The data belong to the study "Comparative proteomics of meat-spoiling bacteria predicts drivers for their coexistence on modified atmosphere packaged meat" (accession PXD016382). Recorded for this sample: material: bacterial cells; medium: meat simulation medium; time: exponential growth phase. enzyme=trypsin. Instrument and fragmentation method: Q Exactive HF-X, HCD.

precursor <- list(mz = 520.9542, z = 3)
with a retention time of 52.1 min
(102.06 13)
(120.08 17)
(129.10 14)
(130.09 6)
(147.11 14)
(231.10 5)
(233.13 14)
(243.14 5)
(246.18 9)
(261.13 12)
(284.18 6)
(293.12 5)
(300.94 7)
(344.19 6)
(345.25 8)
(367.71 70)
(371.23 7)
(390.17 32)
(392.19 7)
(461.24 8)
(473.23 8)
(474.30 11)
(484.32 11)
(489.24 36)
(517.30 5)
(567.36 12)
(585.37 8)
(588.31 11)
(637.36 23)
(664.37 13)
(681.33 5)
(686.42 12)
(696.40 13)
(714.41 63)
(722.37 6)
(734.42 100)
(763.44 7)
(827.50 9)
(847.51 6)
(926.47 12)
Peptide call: EKADPASVVFEAVAK (very likely, 90%)
Error: +13.6 ppm | Intensity explained: 14% | Residues the ladder does not order: E1-V8, E11-A14
Matched peaks:
102.06  a1
120.08  imm(F)
130.09  y1-NH3
147.11  y1
371.23  y4-NH3
517.30  y5
664.37  y6
681.33  b7-H2O
763.44  y7